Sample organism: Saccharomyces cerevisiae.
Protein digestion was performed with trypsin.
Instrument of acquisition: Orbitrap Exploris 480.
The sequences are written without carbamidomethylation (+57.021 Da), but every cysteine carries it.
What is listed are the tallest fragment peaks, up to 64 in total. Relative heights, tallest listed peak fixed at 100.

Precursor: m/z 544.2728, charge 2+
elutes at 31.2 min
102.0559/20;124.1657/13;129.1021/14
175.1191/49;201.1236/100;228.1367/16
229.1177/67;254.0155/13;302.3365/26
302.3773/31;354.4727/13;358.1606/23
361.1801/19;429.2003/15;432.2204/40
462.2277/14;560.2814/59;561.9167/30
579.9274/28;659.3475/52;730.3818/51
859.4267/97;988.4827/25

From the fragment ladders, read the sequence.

Given a precursor m/z of 544.2728 and a charge of 2+, the neutral mass equals 1086.531 Da.

y ladder from the C-terminus, baseline water + proton = 19.018:
y1 175.1191: +156.1013 = R
y? 361.1801: +186.0610 = a gap (could be W, or A + D, or E + G, in either order)
y? 432.2204: +71.0403 = A
y? 560.2814: +128.0610 = Q
y? 659.3475: +99.0661 = V
y? 730.3818: +71.0343 = A
y? 859.4267: +129.0449 = E
y? 988.4827: +129.0560 = E
MH+ minus the last y ion: 99.06 = V

The b-ion series, read from the N-terminus, with a start of 1.007 (one proton):
b2 229.1177: +228.1104 = a gap (could be D + L/I, or E + V, or M + P, in either order)
b3 358.1606: +129.0429 = E
b4 429.2003: +71.0397 = A

Reading, N- to C-terminus: VEEAVQA{186.0610}R (unresolved stretches are given as masses).

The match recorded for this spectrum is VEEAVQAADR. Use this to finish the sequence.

186.0610 Da is AD, whose residues add up to 186.064.
The whole peptide comes to 1086.531 Da, against 1086.531 measured.

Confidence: confident
Identified fragments:
Imm-E	102.0559
y1	175.1191
a2	201.1236
int VQ	228.1367
b2	229.1177
b3	358.1606
y3	361.1801
b4	429.2003
y4	432.2204
y5	560.2814
y6	659.3475
y7	730.3818
y8	859.4267
y9	988.4827